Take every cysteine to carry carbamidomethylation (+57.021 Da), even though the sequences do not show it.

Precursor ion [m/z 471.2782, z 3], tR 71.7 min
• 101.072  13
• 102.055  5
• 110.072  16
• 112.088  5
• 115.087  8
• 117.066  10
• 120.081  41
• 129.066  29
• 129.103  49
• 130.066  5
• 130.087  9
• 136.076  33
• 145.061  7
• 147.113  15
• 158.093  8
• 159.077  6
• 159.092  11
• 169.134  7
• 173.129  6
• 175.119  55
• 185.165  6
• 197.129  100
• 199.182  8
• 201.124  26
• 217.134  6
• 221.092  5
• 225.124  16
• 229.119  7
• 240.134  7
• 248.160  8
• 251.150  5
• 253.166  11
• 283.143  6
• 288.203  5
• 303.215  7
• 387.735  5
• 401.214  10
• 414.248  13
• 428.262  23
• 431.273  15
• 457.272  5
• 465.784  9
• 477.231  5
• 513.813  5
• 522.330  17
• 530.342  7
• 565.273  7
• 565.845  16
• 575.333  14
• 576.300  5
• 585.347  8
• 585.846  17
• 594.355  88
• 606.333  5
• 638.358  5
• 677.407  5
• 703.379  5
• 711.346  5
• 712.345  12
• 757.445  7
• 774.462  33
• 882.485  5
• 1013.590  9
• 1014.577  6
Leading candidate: [-17.0265]-QIGSLRPFVQKR
P(correct): 99%
Formula: C64H106N20O16
Calculated mass: 1410.8096 Da
Precursor error: +2.3 ppm
Intensity explained: 59%
Backbone bonds with an ion: 10 of 11
Source protein: Beta/gamma crystallin domain-containing protein 1 (CRYBG1, Q9Y4K1)
Peak labels: y1+ (175.12), y2+ (303.22), y3+ (431.27), y4+ (530.34), y5+ (677.41), y6+ (774.46), y6++ (387.74), y7++ (465.78), y8++ (522.33), y9++ (565.85), y10++ (594.36), b2+ (225.12), b6+ (638.36), b8+ (882.49), y1-NH3+ (158.09), y3-NH3+ (414.25), y7-NH3++ (457.27), y8-NH3++ (513.81), y10-H2O++ (585.35), y10-NH3++ (585.85), a2+ (197.13), GS-CO internal (117.07), GS internal (145.06), SL-CO internal (173.13), SL internal (201.12), imm Q (101.07), imm R-NH3 (112.09), imm F (120.08)

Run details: Source species: Homo sapiens. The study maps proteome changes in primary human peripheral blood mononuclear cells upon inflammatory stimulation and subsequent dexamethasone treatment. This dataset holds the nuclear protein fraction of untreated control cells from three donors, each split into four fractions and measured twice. The sample: material: peripheral blood mononuclear cells; treatment: untreated control; extract: nuclear proteins; method: Q Exactive LC-MS/MS. The digesting enzyme was trypsin. Fragmentation technique: HCD.